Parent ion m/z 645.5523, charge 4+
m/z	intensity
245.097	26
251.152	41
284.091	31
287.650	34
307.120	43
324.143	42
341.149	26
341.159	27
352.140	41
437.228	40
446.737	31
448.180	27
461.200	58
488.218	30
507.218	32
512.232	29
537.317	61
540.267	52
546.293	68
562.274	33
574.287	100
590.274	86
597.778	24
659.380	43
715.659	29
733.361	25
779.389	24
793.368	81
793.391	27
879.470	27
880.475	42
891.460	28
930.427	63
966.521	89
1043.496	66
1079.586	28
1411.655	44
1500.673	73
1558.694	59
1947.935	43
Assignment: IHWHLFGMGNEVDIHSAFFHGQ (0.90)
PTMs: none; Monoisotopic mass: 2578.1964 Da; Cleavages seen: 10 of 21; Neutral mass: 2578.180 Da; Specificity: one end was not made by the enzyme
Assignments: 251.152 -> b2; 287.650 -> b4++; 341.159 -> y3; 437.228 -> b3; 488.218 -> y4; 540.267 -> b9++; 546.293 -> a4; 574.287 -> b4; 793.368 -> y7; 891.460 -> b7; 930.427 -> y8; 1043.496 -> y9; 1500.673 -> y13

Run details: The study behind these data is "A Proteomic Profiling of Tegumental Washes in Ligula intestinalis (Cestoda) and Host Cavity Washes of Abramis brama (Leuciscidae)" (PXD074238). Experimental condition: extract: PBS wash with protease inhibitors. Proteolysis: trypsin. The peptides were measured on timsTOF Pro.